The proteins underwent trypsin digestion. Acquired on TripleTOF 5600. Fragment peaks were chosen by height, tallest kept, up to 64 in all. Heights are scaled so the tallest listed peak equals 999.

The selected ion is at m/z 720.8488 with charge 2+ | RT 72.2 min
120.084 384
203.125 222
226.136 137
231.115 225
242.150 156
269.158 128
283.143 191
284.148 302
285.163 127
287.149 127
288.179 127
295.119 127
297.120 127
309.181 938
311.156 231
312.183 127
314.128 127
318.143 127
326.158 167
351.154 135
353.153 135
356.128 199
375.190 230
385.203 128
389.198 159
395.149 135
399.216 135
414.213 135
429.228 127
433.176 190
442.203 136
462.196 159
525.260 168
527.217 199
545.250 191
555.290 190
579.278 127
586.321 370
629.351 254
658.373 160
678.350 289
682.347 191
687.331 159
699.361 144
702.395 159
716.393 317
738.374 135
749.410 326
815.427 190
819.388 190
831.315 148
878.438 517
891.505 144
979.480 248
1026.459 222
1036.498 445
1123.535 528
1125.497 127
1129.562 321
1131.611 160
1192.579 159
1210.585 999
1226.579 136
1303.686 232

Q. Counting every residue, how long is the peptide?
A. 14 amino acid residues.

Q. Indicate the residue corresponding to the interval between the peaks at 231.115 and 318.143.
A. The gap comes to 87.028. The residue that fits is serine (S), residue mass 87.032.

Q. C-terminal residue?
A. That is arginine (R).

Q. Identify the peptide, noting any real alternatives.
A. MVSSGTEATMSAIR
Match probability: 99%

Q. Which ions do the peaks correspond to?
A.
ion	m/z
a2	203.13
b2	231.12
b3	318.14
int EATM	433.18
b5	462.20
y6	678.35
y7	749.41
y8	878.44
y9	979.48
y10	1036.50
y11	1123.54
y12-H2O	1192.58
y12	1210.59

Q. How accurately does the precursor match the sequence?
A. The mass error is +5.7 ppm, as the calculated m/z is 720.8447.

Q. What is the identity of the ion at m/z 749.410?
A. The peak at m/z 749.410 is assigned to y7, which represents the last 7 residues (ATMSAIR), charge 1+.